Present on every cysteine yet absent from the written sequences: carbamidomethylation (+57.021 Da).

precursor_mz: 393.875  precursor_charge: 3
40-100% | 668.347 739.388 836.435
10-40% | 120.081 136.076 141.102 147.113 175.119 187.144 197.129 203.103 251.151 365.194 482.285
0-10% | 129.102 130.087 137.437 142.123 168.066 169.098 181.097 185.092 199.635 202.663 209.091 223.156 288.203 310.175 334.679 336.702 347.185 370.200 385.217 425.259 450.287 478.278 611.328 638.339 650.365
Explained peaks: 141.10 = PA-CO internal, 169.10 = PA internal, 175.12 = y1, 187.14 = a2, 197.13 = b2-H2O, 223.16 = HI-CO internal, 251.15 = HI internal, 288.20 = y2, 334.68 = y6²⁺, 370.20 = y7²⁺, 425.26 = y3, 482.29 = y4, 611.33 = y5, 668.35 = y6, 739.39 = y7, 836.44 = y8
Candidate: LTEPAGEGHIR, probability 99%
Modifications: none | Elemental formula: C50H82N16O17 | Bond coverage: 8 of 10 | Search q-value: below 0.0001 | Protein's organism: Trichoplusia ni | Order not fixed by the main ion series: L1-E3

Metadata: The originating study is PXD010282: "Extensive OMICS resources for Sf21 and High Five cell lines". The study covers Spodoptera frugiperda and Trichoplusia ni. The sample: strain: High Five; material: cells; extract: tryptic peptides, high pH reversed-phase prefractionated; method: MaxQuant Andromeda peak list, HCD FTMS. The peptides come from proteins digested with trypsin. Processing: isotope clusters collapsed and converted to charge 1; other peaks left as measured.